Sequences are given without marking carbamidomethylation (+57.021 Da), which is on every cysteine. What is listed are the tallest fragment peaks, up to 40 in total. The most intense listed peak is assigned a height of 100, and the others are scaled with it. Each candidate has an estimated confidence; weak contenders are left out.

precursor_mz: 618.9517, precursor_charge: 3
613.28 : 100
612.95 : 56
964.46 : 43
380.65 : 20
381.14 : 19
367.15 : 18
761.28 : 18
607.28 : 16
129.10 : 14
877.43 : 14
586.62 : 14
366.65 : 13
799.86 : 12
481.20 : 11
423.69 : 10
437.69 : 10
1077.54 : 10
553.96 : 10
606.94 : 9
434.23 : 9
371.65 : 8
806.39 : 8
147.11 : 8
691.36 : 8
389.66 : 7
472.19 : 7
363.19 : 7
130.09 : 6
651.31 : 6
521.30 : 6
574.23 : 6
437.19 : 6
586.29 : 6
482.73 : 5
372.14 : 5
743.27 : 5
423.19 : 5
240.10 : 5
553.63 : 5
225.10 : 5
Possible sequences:
1. QQCHSHISADEKASEK - high, 99%
Mods: only the fixed ones | Molecular formula: C74H119N25O29S | Bonds covered: 10 of 15 | Taxon: Mus musculus
Peak identities: y1-H2O = 129.10, y1-NH3 = 130.09, y1 = 147.11, HS internal = 225.10, b2-NH3 = 240.10, y3 = 363.19, b6-H2O 2+ = 380.65, b6-NH3 2+ = 381.14, b6 2+ = 389.66, y4 = 434.23, b7-H2O 2+ = 437.19, b7-NH3 2+ = 437.69, b8-NH3 2+ = 481.20, y9 2+ = 482.73, b10-NH3 2+ = 574.23, p-H2O 3+ = 612.95, p-NH3 3+ = 613.28, y12 2+ = 651.31, y6 = 691.36, b6-NH3 = 761.28, y14 2+ = 799.86, y7 = 806.39, y8 = 877.43, y9 = 964.46, y10 = 1077.54

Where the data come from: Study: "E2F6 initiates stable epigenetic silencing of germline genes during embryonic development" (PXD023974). Organism: Mus musculus. The study asks how the transcription factor E2F6, a PRC1.6 subunit, targets DNA methylation silencing to germline genes in early mouse embryonic development. For the proteomics part, anti-HA immunoprecipitations from nuclear extracts of mouse embryonic stem cells stably expressing 3xHA-E2F6 were compared with immunoprecipitations from untransfected control cells to identify E2F6 interaction partners. Sample details: strain: E14TG2a embryonic stem cells; material: nuclear extract; genotype: 3xHA-E2F6 expressing; treatment: anti-HA immunoprecipitation. Analysis was carried out on Q Exactive Plus.